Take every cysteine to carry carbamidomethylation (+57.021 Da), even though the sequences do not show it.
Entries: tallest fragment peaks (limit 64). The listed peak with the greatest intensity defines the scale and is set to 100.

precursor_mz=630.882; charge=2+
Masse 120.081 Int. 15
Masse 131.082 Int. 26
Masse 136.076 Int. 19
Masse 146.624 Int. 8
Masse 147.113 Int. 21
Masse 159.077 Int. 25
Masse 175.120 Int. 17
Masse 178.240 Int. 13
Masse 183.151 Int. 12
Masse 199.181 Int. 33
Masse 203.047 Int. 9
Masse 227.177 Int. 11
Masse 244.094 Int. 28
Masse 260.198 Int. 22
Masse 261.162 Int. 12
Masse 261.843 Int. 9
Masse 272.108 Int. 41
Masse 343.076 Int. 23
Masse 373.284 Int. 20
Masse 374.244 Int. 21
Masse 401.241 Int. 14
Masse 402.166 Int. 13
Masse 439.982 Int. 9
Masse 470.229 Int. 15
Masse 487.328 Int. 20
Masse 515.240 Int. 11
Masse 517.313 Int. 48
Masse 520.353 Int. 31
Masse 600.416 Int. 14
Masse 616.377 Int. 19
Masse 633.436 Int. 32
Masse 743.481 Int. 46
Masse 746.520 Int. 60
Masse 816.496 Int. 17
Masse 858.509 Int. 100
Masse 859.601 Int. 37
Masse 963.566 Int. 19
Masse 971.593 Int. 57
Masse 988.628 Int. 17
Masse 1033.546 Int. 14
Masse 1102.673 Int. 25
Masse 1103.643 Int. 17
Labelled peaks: 147.113 is y1, 260.198 is y2, 373.284 is y3, 520.353 is y4, 633.436 is y5, 746.520 is y6, 859.601 is y7, 988.628 is y8, 1102.673 is y9, 159.077 is b2, 402.166 is b4, 515.240 is b5, 131.082 is a2, 374.244 is internal LLF, 487.328 is internal LLLF, 120.081 is immonium F
Top candidate: SANELLLFILK (firm)
Mods: none
Share of listed intensity explained: 39%
Bonds covered: 9 of 10
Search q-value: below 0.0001
Species: Caenorhabditis elegans
Observed mass: 1259.749 Da
Order not shown by the fragments: S1-A2
Probable co-eluting peptide: ASMLDLLTAVAR (2+), giving 175.120 is y1, 517.313 is y5, 743.481 is y7, 858.509 is y8, 971.593 is y9

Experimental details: Organism of origin: Caenorhabditis elegans. About 1,500 worms per replicate were lysed with SDS/guanidinium buffer, sonicated with glass beads, reduced, alkylated and digested by SP3. Label-free DDA HCD nanoLC-MS/MS used a 2 h gradient on a 50 cm C18 column with an Orbitrap Fusion Lumos. The protease here was trypsin. Tandem mass spectra were obtained on Orbitrap Fusion Lumos by means of HCD fragmentation.